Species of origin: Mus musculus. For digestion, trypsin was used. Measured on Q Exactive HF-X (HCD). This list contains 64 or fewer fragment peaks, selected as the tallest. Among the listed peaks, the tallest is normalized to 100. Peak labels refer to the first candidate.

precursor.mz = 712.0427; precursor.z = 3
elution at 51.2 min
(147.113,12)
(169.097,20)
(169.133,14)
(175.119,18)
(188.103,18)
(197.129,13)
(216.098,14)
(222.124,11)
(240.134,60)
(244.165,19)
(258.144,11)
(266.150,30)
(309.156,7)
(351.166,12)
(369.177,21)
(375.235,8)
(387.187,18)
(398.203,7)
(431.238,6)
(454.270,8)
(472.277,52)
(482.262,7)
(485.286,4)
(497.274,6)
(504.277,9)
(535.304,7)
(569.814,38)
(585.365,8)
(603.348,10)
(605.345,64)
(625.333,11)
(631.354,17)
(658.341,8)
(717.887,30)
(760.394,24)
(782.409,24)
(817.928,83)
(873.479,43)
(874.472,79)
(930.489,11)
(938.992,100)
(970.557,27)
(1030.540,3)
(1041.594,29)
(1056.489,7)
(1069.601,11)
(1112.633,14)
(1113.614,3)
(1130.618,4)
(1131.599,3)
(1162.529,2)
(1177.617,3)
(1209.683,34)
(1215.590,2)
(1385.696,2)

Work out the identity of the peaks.
175.119 is y1 | 240.134 is b2-H2O | 258.144 is b2 | 369.177 is b3-H2O | 375.235 is y3 | 387.187 is b3 | 482.262 is b4-H2O | 504.277 is y4 | 603.348 is y5 | 717.887 is y12²⁺ | 782.409 is y13²⁺ | 817.928 is y14²⁺ | 874.472 is y15²⁺ | 938.992 is y16²⁺ | 1177.617 is y10 | 1215.590 is b10-H2O | 1385.696 is b12-H2O

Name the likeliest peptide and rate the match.
EKEIAETRFEVAQVESLR
Confidence: 0.99
Alternative assignments: none

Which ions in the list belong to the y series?
y1, y3, y4, y5, y10, y12, y13, y14, y15 and y16.

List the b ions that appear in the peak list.
b2 and b3.